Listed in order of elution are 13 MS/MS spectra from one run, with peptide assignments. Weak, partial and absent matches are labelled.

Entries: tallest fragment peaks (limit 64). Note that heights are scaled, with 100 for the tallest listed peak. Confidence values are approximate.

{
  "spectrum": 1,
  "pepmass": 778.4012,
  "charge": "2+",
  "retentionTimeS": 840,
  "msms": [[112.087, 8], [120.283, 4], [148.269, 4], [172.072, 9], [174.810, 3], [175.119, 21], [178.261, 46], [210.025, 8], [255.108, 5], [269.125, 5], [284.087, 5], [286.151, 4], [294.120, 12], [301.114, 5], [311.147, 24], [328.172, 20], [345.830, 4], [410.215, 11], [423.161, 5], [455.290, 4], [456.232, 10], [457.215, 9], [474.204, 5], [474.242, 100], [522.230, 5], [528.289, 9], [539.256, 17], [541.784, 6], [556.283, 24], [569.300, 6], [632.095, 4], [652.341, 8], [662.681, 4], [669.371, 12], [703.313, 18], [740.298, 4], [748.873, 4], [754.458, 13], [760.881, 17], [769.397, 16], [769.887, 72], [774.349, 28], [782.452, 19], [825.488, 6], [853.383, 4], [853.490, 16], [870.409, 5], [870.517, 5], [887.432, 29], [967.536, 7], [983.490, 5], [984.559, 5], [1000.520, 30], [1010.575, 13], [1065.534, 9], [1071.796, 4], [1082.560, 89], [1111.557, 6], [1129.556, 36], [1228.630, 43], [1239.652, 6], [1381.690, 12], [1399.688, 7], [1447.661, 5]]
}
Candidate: NGRVEIIANDQGNR (prob. 0.99)
Chemical formula: C62H106N24O23
Mass error: +1.0 ppm
Bonds covered: 10 of 13
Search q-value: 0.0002
Precursor neutral mass: 1554.788 Da
Peak annotations:
m/z 112.087: imm(R-NH3)
m/z 172.072: b2+
m/z 175.119: y1+
m/z 301.114: int AND
m/z 311.147: b3-NH3+
m/z 328.172: b3+
m/z 410.215: b4-NH3+
m/z 455.290: int VEII
m/z 456.232: y4-H2O+
m/z 457.215: y4-NH3+
m/z 474.242: y4+
m/z 528.289: a5+
m/z 539.256: b5-NH3+
m/z 541.784: b10++
m/z 556.283: b5+
m/z 652.341: b6-NH3+
m/z 669.371: b6+
m/z 703.313: y6+
m/z 754.458: a7+
m/z 769.397: prec-H2O++
m/z 769.887: prec-NH3++
m/z 774.349: y7+
m/z 782.452: b7+
m/z 853.490: b8+
m/z 870.409: y8-NH3+
m/z 887.432: y8+
m/z 967.536: b9+
m/z 983.490: y9-NH3+
m/z 1000.520: y9+
m/z 1065.534: b10-NH3+
m/z 1082.560: b10+
m/z 1111.557: y10-H2O+
m/z 1129.556: y10+
m/z 1228.630: y11+
m/z 1381.690: b13+

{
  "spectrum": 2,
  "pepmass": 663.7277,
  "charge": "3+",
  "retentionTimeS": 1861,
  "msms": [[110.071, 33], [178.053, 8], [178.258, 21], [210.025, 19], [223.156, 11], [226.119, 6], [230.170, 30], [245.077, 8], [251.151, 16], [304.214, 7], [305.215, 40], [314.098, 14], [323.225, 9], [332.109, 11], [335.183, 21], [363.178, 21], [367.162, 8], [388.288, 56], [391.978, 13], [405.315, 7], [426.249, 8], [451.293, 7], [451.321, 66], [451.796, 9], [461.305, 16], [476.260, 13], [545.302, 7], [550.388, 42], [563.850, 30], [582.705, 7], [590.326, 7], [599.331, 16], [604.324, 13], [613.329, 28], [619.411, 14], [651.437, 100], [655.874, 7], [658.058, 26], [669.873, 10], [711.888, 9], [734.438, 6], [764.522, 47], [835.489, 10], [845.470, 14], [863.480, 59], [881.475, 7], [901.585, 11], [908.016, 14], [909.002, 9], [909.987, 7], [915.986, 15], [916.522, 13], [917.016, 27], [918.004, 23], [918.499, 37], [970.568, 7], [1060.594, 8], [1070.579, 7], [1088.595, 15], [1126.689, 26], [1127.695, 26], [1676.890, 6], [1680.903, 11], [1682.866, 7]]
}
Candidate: EDSVK(tmtpro)PGAHLTVK(tmtpro) (prob. 0.99)
Chemical formula: C76[13C]14H151N19[15N]4O26
Mass error: +3.1 ppm
Bonds covered: 8 of 12
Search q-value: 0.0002
Precursor neutral mass: 1988.161 Da
Peak annotations:
m/z 110.071: imm(H)
m/z 223.156: int HL-CO
m/z 226.119: int PGA
m/z 245.077: b2+
m/z 251.151: int HL
m/z 305.215: intact tag
m/z 314.098: b3-H2O+
m/z 332.109: b3+
m/z 363.178: int PGAH
m/z 451.293: y5++
m/z 451.321: y1+
m/z 476.260: int PGAHL
m/z 550.388: y2+
m/z 563.850: y8++
m/z 604.324: b9-H2O++
m/z 613.329: b9++
m/z 619.411: int SVK(tmtpro)
m/z 651.437: y3+
m/z 669.873: b10++
m/z 711.888: b11-NH3++
m/z 734.438: int DSVK(tmtpro)
m/z 764.522: y4+
m/z 835.489: a5+
m/z 845.470: b5-H2O+
m/z 863.480: b5+
m/z 901.585: y5+
m/z 1060.594: a8+
m/z 1070.579: b8-H2O+
m/z 1088.595: b8+
m/z 1126.689: y8+
m/z 1127.695: y8+ isotope

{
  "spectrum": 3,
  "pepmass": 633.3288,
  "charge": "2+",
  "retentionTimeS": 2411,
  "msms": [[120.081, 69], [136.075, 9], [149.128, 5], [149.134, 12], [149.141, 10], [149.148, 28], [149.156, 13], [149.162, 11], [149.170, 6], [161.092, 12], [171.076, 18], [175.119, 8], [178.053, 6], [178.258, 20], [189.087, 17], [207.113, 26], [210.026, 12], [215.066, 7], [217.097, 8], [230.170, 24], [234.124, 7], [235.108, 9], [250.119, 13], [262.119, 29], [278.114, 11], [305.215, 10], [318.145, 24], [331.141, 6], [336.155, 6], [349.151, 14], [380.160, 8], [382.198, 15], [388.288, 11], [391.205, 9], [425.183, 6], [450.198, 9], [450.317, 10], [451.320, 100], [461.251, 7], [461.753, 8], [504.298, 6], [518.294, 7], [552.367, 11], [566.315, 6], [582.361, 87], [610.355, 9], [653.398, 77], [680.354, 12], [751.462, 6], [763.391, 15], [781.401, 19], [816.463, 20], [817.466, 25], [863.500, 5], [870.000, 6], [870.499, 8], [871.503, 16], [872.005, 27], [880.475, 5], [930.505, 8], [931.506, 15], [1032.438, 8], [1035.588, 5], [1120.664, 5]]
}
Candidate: TSFNYAMK(tmtpro) (prob. 0.99)
Chemical formula: C51[13C]7H89N11[15N]2O16S
Mass error: -1.3 ppm
Bonds covered: 6 of 7
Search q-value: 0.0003
Precursor neutral mass: 1264.643 Da
Peak annotations:
m/z 120.081: imm(F)
m/z 136.075: imm(Y)
m/z 161.092: a2+
m/z 171.076: b2-H2O+
m/z 189.087: b2+
m/z 207.113: int SF-CO
m/z 217.097: int SF-H2O
m/z 234.124: int FN-CO
m/z 235.108: int SF
m/z 250.119: int NY-CO
m/z 262.119: int FN
m/z 278.114: int NY
m/z 305.215: intact tag
m/z 318.145: b3-H2O+
m/z 331.141: int SFN-H2O
m/z 336.155: b3+
m/z 349.151: int SFN
m/z 425.183: int FNY
m/z 450.198: b4+
m/z 451.320: y1+
m/z 582.361: y2+
m/z 653.398: y3+
m/z 816.463: y4+
m/z 930.505: y5+

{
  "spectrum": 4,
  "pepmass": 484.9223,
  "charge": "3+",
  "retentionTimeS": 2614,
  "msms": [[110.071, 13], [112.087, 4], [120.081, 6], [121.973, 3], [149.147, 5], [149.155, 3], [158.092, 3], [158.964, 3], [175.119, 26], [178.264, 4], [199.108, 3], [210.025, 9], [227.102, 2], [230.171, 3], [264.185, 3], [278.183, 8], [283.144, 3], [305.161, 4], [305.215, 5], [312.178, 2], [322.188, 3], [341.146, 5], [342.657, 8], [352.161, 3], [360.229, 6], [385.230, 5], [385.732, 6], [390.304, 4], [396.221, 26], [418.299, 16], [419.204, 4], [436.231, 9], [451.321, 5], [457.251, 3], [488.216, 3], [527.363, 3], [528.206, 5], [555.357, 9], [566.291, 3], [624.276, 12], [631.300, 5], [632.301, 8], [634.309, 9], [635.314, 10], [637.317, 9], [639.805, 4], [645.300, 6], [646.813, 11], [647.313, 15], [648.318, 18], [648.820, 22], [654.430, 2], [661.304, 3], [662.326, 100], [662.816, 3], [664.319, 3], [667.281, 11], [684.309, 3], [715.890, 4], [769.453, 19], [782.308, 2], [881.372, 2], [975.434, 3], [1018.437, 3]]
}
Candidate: (tmtpro)-LHVDPENFR with a sodium ion in place of a proton (+21.982 Da); the site is not settled (prob. 0.90)
Precursor neutral mass: 1451.745 Da
Peak annotations:
m/z 110.071: imm(H)
m/z 112.087: imm(R-NH3)
m/z 120.081: imm(F)
m/z 158.092: y1-NH3+
m/z 175.119: y1+
m/z 278.183: b2++
m/z 305.161: y2-NH3+
m/z 305.215: intact tag
m/z 322.188: y2+
m/z 342.657: y5++
m/z 352.161: int HVD
m/z 385.230: b4++
m/z 390.304: a1+
m/z 418.299: b1+
m/z 419.204: y3-NH3+
m/z 436.231: y3+
m/z 527.363: a2+
m/z 555.357: b2+
m/z 566.291: b7++
m/z 654.430: b3+
m/z 667.281: y5-NH3+
m/z 684.309: y5+
m/z 769.453: b4+
m/z 782.308: y6-NH3+
m/z 881.372: y7-NH3+
m/z 1018.437: y8-NH3+

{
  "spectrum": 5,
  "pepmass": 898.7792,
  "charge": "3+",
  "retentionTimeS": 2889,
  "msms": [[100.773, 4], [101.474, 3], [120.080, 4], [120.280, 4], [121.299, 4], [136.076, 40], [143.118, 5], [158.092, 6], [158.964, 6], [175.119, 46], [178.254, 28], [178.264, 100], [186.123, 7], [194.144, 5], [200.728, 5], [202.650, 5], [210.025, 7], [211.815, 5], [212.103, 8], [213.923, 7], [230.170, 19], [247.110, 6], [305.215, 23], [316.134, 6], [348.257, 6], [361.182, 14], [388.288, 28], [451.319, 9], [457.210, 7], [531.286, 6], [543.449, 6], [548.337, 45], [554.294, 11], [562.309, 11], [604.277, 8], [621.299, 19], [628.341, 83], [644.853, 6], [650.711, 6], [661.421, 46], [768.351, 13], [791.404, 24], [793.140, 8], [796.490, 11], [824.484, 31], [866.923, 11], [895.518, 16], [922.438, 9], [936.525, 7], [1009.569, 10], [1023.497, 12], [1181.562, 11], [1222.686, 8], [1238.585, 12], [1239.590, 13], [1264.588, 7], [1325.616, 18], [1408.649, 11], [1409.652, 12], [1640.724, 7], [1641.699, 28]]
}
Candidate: K(tmtpro)DLYANNVM(ox)SGGTTMYPGIADR (prob. 0.90) or (tmtpro)-KDLYANNVM(ox)SGGTTMYPGIADR (prob. 0.10)
Localization is not certain.
Chemical formula: C109[13C]7H185N29[15N]2O38S2
Mass error: +1.6 ppm
Bonds covered: 17 of 21
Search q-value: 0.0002
Precursor neutral mass: 2693.316 Da
Peak annotations, taking the likeliest candidate:
m/z 136.076: imm(Y)
m/z 158.092: y1-NH3+
m/z 175.119: y1+
m/z 247.110: int VM(ox)
m/z 305.215: intact tag
m/z 361.182: y3+
m/z 531.286: y5+
m/z 548.337: b2+
m/z 562.309: b7++
m/z 628.341: y6+
m/z 661.421: b3+
m/z 791.404: y7+
m/z 796.490: a4+
m/z 824.484: b4+
m/z 895.518: b5+
m/z 922.438: y8+
m/z 1009.569: b6+
m/z 1023.497: y9+
m/z 1181.562: y11+
m/z 1222.686: b8+
m/z 1238.585: y12+
m/z 1239.590: y12+ isotope
m/z 1325.616: y13+
m/z 1408.649: y14-CH4SO+
m/z 1409.652: y14-CH4SO+ isotope

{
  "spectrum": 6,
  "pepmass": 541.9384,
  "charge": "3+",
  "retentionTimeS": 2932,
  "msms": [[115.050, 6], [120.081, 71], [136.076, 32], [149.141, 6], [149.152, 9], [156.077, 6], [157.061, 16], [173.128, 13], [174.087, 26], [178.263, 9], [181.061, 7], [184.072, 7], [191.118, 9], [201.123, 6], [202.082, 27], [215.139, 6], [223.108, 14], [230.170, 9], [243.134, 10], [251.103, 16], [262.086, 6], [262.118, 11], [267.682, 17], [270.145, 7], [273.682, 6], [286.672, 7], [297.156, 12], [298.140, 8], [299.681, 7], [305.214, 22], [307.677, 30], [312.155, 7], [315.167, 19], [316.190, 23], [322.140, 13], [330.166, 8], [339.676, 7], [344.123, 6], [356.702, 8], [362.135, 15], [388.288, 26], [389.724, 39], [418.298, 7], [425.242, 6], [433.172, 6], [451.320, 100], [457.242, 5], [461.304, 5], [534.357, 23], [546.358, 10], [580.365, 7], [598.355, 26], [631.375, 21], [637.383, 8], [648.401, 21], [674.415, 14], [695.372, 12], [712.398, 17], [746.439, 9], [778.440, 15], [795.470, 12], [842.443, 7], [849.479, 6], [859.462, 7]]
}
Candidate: NSLESYAFNM(ox)K(tmtpro) (prob. 0.99)
Chemical formula: C65[13C]7H111N15[15N]2O23S
Mass error: -0.1 ppm
Bonds covered: 6 of 10
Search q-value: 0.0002
Precursor neutral mass: 1622.793 Da
Peak annotations:
m/z 120.081: imm(F)
m/z 136.076: imm(Y)
m/z 173.128: int SL-CO
m/z 174.087: a2+
m/z 184.072: b2-H2O+
m/z 201.123: int SL
m/z 202.082: b2+
m/z 215.139: int LE-CO
m/z 223.108: int SY-CO
m/z 243.134: int LE
m/z 251.103: int SY
m/z 262.086: int NM(ox)
m/z 262.118: int FN
m/z 267.682: y2-CH4SO++
m/z 297.156: b3-H2O+
m/z 298.140: b3-NH3+
m/z 299.681: y2++
m/z 305.214: intact tag
m/z 312.155: int SLE-H2O
m/z 315.167: b3+
m/z 322.140: int SYA
m/z 330.166: int SLE
m/z 356.702: y3++
m/z 451.320: y1+
m/z 457.242: y5-NH3++
m/z 534.357: y2-CH4SO+
m/z 598.355: y2+
m/z 648.401: y3-CH4SO+
m/z 695.372: y3-NH3+
m/z 712.398: y3+
m/z 795.470: y4-CH4SO+
m/z 842.443: y4-NH3+
m/z 859.462: y4+

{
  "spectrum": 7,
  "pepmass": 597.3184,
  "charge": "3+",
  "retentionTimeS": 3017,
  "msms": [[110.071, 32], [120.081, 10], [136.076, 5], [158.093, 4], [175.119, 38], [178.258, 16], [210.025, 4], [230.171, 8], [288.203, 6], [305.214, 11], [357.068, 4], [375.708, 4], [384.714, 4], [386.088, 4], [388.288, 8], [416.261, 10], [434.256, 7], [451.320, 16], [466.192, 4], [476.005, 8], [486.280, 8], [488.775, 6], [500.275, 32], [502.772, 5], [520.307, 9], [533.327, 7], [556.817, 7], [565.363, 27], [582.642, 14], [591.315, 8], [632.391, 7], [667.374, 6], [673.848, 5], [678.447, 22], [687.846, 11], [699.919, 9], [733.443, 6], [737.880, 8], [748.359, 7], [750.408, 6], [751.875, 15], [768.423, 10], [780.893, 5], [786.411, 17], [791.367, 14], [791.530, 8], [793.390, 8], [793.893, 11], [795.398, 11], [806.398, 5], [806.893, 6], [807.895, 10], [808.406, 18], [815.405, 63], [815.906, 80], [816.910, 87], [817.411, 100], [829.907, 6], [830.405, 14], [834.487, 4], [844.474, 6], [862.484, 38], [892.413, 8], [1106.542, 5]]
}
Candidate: (tmtpro)-SQFTITPGSEQIR with a sodium ion in place of a proton (+21.982 Da) (unlocalised) (prob. 0.90)
Precursor neutral mass: 1788.933 Da
Peak annotations:
m/z 120.081: imm(F)
m/z 158.093: y1-NH3+
m/z 175.119: y1+
m/z 288.203: y2+
m/z 305.214: intact tag
m/z 416.261: y3+
m/z 520.307: b2+
m/z 591.315: prec-H2O+++
m/z 667.374: b3+
m/z 750.408: b4-H2O+
m/z 768.423: b4+
m/z 791.367: y7-NH3+
m/z 892.413: y8-NH3+
m/z 1106.542: y10-NH3+

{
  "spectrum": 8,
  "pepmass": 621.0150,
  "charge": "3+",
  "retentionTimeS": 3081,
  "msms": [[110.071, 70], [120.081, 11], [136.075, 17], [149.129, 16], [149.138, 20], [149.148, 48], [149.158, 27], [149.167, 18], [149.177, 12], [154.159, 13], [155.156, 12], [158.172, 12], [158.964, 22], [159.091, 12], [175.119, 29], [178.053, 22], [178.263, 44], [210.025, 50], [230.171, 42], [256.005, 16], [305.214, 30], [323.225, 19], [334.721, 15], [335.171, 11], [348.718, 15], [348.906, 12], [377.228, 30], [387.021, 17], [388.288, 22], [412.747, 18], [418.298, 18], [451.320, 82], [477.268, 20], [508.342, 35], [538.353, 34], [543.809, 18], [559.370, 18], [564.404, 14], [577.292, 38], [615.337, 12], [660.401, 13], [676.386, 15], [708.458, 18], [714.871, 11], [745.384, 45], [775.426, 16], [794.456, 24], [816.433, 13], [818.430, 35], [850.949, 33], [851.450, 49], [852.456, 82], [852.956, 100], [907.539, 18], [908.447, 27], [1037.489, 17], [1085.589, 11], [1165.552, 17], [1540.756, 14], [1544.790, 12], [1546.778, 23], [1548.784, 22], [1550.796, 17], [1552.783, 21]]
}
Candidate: (tmtpro)-LNQDQLDAVSK(tmtpro), carrying a sodium ion in place of a proton (+21.982 Da) at an undetermined site (prob. 0.40)
Precursor neutral mass: 1860.023 Da
Peak annotations:
m/z 305.214: intact tag
m/z 418.298: b1+
m/z 451.320: y1+
m/z 538.353: y2+
m/z 543.809: y7++
m/z 615.337: prec-NH3+++
m/z 660.401: b3+
m/z 708.458: y4+
m/z 775.426: b4+

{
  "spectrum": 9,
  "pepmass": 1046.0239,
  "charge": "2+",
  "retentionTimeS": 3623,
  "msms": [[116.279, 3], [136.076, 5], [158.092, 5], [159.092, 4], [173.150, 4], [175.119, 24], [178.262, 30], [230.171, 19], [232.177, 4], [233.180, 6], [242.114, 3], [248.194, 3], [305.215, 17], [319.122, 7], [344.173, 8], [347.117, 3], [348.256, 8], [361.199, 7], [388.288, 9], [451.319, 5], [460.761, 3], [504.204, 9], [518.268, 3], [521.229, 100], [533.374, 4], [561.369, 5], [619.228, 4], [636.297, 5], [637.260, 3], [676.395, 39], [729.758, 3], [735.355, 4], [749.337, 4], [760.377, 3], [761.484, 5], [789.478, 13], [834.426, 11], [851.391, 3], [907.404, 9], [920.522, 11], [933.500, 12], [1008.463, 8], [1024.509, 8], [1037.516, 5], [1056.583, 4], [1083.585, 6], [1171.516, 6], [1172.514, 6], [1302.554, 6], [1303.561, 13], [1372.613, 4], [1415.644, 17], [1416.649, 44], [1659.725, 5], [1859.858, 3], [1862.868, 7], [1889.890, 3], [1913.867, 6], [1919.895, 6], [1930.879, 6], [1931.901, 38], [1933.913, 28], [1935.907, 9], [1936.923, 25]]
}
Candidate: (tmtpro)-KGADIMYTGTLDC(cam)WR (prob. 0.95)
Chemical formula: C85[13C]7H144N22[15N]2O27S2
Mass error: +4.0 ppm
Bonds covered: 10 of 14
Precursor neutral mass: 2090.033 Da
Peak annotations:
m/z 136.076: imm(Y)
m/z 158.092: y1-NH3+
m/z 159.092: imm(W)
m/z 175.119: y1+
m/z 305.215: intact tag
m/z 319.122: int C(cam)W-CO
m/z 344.173: y2-NH3+
m/z 347.117: int C(cam)W
m/z 361.199: y2+
m/z 504.204: y3-NH3+
m/z 521.229: y3+
m/z 533.374: a3+
m/z 561.369: b3+
m/z 619.228: y4-NH3+
m/z 676.395: b4+
m/z 749.337: y5+
m/z 761.484: a5+
m/z 789.478: b5+
m/z 907.404: y7+
m/z 920.522: b6+
m/z 1008.463: y8+
m/z 1037.516: prec-NH3++
m/z 1083.585: b7+
m/z 1171.516: y9+
m/z 1172.514: y9+ isotope
m/z 1302.554: y10+
m/z 1415.644: y11+

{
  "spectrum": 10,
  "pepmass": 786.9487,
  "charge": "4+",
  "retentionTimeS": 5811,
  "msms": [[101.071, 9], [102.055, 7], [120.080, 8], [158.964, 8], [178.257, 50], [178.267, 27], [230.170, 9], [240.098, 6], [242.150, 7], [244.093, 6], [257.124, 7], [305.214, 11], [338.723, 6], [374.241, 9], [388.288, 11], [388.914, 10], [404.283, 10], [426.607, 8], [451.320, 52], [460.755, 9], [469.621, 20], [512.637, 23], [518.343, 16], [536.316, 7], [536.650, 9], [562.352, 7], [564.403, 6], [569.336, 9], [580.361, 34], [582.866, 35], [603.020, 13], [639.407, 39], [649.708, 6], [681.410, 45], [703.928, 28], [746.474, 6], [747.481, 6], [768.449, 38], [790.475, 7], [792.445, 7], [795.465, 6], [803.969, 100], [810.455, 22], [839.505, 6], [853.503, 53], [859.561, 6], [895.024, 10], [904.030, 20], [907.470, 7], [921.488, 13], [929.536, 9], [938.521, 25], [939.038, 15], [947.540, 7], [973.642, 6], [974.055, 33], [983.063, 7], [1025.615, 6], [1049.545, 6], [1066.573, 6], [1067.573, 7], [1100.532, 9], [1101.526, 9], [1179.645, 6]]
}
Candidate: (tmtpro)-VAQK(tmtpro)ELEEAVTSALQQETEK(tmtpro) selected as M+1 (prob. 0.99)
Chemical formula: C118[13C]21H234N28[15N]6O46
Bonds covered: 17 of 19
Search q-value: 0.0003
Precursor neutral mass: 3143.766 Da (M+1 peak)
Peak annotations:
m/z 101.071: imm(Q)
m/z 102.055: imm(E)
m/z 242.150: int LQ
m/z 257.124: int QQ
m/z 305.214: intact tag
m/z 404.283: b1+
m/z 451.320: y1+
m/z 460.755: y5-H2O++
m/z 518.343: b4++
m/z 562.352: y2-H2O+
m/z 580.361: y2+
m/z 582.866: b5++
m/z 639.407: b6++
m/z 681.410: y3+
m/z 703.928: b7++
m/z 768.449: b8++
m/z 792.445: y4-H2O+
m/z 795.465: b9-NH3++
m/z 803.969: b9++
m/z 810.455: y4+
m/z 853.503: b10++
m/z 895.024: b11-H2O++
m/z 904.030: b11++
m/z 921.488: y5-NH3+
m/z 938.521: y5+
m/z 939.038: b12-NH3++
m/z 947.540: b12++
m/z 974.055: b13-H2O++
m/z 983.063: b13++
m/z 1049.545: y6-NH3+
m/z 1066.573: y6+
m/z 1067.573: y6+ isotope
m/z 1179.645: y7+

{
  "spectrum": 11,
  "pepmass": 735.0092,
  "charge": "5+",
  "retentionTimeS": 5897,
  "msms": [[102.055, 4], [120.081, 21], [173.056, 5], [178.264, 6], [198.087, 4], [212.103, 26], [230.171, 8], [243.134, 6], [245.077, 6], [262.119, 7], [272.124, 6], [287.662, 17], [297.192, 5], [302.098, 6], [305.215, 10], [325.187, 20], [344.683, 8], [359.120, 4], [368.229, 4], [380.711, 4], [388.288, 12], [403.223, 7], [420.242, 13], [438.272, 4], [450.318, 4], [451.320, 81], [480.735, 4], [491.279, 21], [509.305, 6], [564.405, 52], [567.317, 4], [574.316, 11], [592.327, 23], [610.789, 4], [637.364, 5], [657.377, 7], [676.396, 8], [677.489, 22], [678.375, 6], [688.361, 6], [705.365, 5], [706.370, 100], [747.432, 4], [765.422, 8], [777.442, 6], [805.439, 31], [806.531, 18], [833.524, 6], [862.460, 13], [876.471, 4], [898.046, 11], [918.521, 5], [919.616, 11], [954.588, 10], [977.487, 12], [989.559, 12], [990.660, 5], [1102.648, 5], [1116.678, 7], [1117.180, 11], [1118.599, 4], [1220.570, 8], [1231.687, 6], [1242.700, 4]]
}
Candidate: (tmtpro)-DATNVGDEGGFAPNILENK(tmtpro)EALELLK(tmtpro) selected as M+1 (prob. 0.90) or (tmtpro)-DATNVGDEGGFAPN(deam)ILENK(tmtpro)EALELLK(tmtpro) (prob. 0.05)
The extra dalton could be deamidation or an isotope peak.
Chemical formula: C144[13C]21H268N34[15N]6O52
Bonds covered: 18 of 25
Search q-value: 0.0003
Precursor neutral mass: 3670.010 Da (M+1 peak)
Peak annotations, taking the likeliest candidate:
m/z 102.055: imm(E)
m/z 120.081: imm(F)
m/z 173.056: int GD
m/z 212.103: int PN
m/z 243.134: int LE
m/z 245.077: int DE
m/z 262.119: int GGF
m/z 272.124: int VGD
m/z 302.098: int GDE
m/z 305.215: intact tag
m/z 325.187: int PNI
m/z 359.120: int GDEG
m/z 420.242: b1+
m/z 438.272: int PNIL
m/z 451.320: y1+
m/z 491.279: b2+
m/z 564.405: y2+
m/z 567.317: int PNILE
m/z 574.316: b3-H2O+
m/z 592.327: b3+
m/z 676.396: int ENK(tmtpro)
m/z 677.489: y3+
m/z 678.375: a4+
m/z 688.361: b4-H2O+
m/z 706.370: b4+
m/z 747.432: int NK(tmtpro)EA
m/z 777.442: a5+
m/z 805.439: b5+
m/z 806.531: y4+
m/z 833.524: y9++
m/z 862.460: b6+
m/z 898.046: y10++
m/z 919.616: y5+
m/z 954.588: y11++
m/z 977.487: b7+
m/z 990.660: y6+
m/z 1116.678: y14++
m/z 1117.180: y14++ isotope
m/z 1220.570: b10+

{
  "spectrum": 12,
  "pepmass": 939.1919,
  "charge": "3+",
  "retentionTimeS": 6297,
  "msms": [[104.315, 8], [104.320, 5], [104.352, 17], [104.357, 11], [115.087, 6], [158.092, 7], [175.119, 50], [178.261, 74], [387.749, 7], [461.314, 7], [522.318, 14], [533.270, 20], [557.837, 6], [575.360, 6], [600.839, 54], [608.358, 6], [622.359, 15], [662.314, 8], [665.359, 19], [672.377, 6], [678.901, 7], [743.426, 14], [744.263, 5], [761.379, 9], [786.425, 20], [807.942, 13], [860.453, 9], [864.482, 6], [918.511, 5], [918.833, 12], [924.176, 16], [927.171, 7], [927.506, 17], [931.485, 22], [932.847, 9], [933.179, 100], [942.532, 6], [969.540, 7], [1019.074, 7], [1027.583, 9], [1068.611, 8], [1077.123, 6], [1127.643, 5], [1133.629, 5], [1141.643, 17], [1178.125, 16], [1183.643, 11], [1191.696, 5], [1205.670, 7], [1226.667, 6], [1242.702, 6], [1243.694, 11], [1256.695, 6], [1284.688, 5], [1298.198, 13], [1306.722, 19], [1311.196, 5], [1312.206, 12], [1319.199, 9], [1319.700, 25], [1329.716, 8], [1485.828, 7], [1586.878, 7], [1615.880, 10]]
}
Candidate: (tmtpro)-RNNLLQAELEELRAVVEQTER selected as M+1 (prob. 0.99)
Chemical formula: C113[13C]7H205N35[15N]2O40
Bonds covered: 16 of 20
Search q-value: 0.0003
Precursor neutral mass: 2814.554 Da (M+1 peak)
Peak annotations:
m/z 158.092: y1-NH3+
m/z 175.119: y1+
m/z 461.314: b1+
m/z 522.318: b6++
m/z 533.270: y4+
m/z 557.837: b7++
m/z 575.360: b2+
m/z 600.839: y10++
m/z 622.359: b8++
m/z 662.314: y5+
m/z 665.359: y11++
m/z 672.377: b3-NH3+
m/z 678.901: b9++
m/z 743.426: b10++
m/z 761.379: y6+
m/z 786.425: y13++
m/z 807.942: b11++
m/z 860.453: y7+
m/z 864.482: b12++
m/z 931.485: y8+
m/z 932.847: prec-H2O+++
m/z 933.179: prec-NH3+++
m/z 942.532: b13++
m/z 969.540: b14-NH3++
m/z 1019.074: b15-NH3++
m/z 1027.583: b15++
m/z 1068.611: b16-NH3++
m/z 1077.123: b16++
m/z 1141.643: b17++
m/z 1183.643: y10-NH3+
m/z 1205.670: b18++
m/z 1226.667: b8-NH3+
m/z 1243.694: b8+
m/z 1312.206: b20-NH3++
m/z 1329.716: y11+
m/z 1485.828: b10+

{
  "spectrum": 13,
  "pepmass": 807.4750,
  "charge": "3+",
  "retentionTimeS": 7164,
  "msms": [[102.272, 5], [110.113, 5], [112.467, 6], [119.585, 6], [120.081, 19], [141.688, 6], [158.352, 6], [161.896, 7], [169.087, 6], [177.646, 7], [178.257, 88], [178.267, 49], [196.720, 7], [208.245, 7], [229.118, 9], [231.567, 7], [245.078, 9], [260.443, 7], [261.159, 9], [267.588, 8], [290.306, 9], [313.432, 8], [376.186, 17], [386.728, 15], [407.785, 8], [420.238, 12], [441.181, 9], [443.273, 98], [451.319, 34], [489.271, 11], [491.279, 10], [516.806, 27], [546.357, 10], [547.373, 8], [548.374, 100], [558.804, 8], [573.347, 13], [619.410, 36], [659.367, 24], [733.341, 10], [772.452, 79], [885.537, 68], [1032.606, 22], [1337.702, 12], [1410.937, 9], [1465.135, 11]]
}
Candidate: (tmtpro)-N(deam)APAIIFIDELDAIAPK(tmtpro) (prob. 0.90)
Chemical formula: C100[13C]14H184N20[15N]4O32
Mass error: +7.1 ppm
Bonds covered: 9 of 16
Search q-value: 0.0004
Precursor neutral mass: 2419.403 Da
Peak annotations:
m/z 120.081: imm(F)
m/z 229.118: int ID
m/z 245.078: int DE
m/z 261.159: int IF
m/z 376.186: int FID
m/z 420.238: b1+
m/z 451.319: y1+
m/z 489.271: int IFID
m/z 491.279: b2+
m/z 548.374: y2+
m/z 619.410: y3+
m/z 659.367: b4+
m/z 772.452: b5+
m/z 885.537: b6+
m/z 1032.606: b7+

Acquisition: Sample species: Mus musculus. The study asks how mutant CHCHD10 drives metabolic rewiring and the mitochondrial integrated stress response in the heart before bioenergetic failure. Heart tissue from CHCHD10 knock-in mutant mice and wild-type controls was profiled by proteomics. Conditions of this sample: material: heart. Digestion protease: trypsin. Instrument: Orbitrap Fusion Lumos (fragmentation by HCD).